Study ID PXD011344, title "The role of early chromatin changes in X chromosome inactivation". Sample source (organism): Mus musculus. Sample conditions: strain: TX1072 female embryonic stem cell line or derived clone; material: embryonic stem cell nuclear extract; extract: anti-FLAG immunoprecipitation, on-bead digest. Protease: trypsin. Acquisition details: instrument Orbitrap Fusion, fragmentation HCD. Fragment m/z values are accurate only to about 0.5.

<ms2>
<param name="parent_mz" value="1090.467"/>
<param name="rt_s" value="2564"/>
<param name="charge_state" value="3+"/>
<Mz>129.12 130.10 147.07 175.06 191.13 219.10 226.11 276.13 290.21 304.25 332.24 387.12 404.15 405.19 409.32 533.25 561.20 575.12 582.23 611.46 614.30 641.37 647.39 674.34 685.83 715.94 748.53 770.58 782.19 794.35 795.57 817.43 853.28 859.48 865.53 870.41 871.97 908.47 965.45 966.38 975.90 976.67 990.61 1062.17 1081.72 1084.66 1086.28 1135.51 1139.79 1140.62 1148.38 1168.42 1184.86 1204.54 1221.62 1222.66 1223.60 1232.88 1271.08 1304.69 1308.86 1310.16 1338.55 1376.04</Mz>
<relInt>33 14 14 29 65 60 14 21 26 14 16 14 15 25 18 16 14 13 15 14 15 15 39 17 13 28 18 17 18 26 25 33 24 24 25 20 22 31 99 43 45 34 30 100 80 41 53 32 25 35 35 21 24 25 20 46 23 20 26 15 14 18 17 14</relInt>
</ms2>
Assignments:
y1 +K 147.07
y2 +E 276.13
y3 +E 405.19
y4 +Q 533.25
y5 +N 647.39
y6 +F 794.35
y7 +N 908.47
y8 +G 965.45
y10 +GI 1135.51
y11 +S 1222.66
b2 +AF 219.10
b3 +L 332.24
y1-H2O 129.12
y3-H2O 387.12
y11-H2O 1204.54
a2 191.13
a3 304.25
parent-H2O+++ 1084.66
y8 isotope 966.38
y11 isotope 1223.60
Peptide matches:
- AFLDGDADAHQNNSTSSNSDSGIGNFNQEEK	90%
Molecular formula: C132H197N41O57 | Matched intensity: 38% | Backbone bonds with an ion: 12 of 30 | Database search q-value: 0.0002 | Protein's organism: Mus musculus | Neutral mass: 3268.379 Da | Residues whose order the peaks leave open: A1-F2, D4-D20, G22-I23